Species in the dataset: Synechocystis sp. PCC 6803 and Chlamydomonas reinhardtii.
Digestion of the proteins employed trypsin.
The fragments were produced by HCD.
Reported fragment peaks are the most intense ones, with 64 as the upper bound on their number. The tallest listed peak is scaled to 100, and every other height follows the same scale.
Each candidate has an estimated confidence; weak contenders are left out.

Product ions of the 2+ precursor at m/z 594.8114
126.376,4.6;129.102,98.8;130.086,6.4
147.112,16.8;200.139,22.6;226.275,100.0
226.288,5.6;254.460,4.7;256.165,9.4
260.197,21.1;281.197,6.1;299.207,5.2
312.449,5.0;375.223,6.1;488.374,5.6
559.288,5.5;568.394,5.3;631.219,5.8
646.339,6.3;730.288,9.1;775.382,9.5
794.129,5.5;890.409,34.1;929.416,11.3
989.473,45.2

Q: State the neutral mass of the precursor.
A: With 1.00728 as the proton mass, (m/z − 1.00728) × 2 = 1187.608 Da.

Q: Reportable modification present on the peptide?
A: No, nothing to report.

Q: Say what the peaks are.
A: 147.11 y1 +K; 260.20 y2 +I; 375.22 y3 +D; 646.34 y6 +AEA; 775.38 y7 +E; 890.41 y8 +D; 989.47 y9 +V; 559.29 y10²⁺ +K; 200.14 b2 +AK; 299.21 b3 +V; 929.42 b9; 129.10 y1-H2O; 130.09 y1-NH3; 281.20 b3-H2O

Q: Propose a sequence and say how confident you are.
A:
1. AKVDEAEADIK (0.99)

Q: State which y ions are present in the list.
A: y1, y2, y3, y6, y7, y8, y9 and y10.

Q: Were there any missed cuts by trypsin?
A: Uncut after K2; total 1.

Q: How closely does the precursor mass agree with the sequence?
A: The error is +4.1 ppm relative to the theoretical m/z of 594.8090.